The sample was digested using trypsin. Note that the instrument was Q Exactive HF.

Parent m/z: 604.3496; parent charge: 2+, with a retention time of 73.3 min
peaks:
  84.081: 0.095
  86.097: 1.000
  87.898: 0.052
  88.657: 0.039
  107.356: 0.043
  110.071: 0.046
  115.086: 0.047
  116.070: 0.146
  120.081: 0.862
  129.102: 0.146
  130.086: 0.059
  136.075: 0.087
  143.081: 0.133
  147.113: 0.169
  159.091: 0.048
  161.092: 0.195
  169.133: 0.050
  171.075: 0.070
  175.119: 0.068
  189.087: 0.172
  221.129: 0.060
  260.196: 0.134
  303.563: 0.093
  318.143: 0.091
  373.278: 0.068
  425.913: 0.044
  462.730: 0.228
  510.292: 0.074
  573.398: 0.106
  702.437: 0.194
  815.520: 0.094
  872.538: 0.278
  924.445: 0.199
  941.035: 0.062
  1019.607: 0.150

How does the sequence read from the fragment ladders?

Precursor: m/z 604.3496; charge: 2+; neutral mass: 1206.685 Da.

y ladder, starting at 19.018 for water plus a proton, read from the C-terminus:
y1 147.113: +128.095 = K
y2 260.196: +113.083 = L/I
y3 373.278: +113.082 = L/I
y5 573.398: +200.120 = possibly L/I + S, or T + V
y6 702.437: +129.039 = E
y7 815.520: +113.083 = L/I
y8 872.538: +57.018 = G
y9 1019.607: +147.069 = F
Remainder from the last y ion to MH+: 188.08 = possibly S + T

Reading, N- to C-terminus: [188.08 Da]FGLE[200.120 Da]LLK (unresolved stretches are given as masses). L = Leu or Ile.

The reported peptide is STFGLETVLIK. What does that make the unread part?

188.08 Da is ST, whose residues add up to 188.080.
200.120 Da is TV, whose residues add up to 200.116.
Calculated mass 1206.686 Da; observed 1206.685 Da.

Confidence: 0.99
Peak annotations:
* 84.081 = Imm-K-NH3
* 86.097 = Imm-L/I
* 120.081 = Imm-F
* 129.102 = y1-H2O
* 130.086 = y1-NH3
* 147.113 = y1
* 161.092 = a2
* 171.075 = b2-H2O
* 189.087 = b2
* 260.196 = y2
* 318.143 = b3-H2O
* 373.278 = y3
* 573.398 = y5
* 702.437 = y6
* 815.520 = y7
* 872.538 = y8
* 1019.607 = y9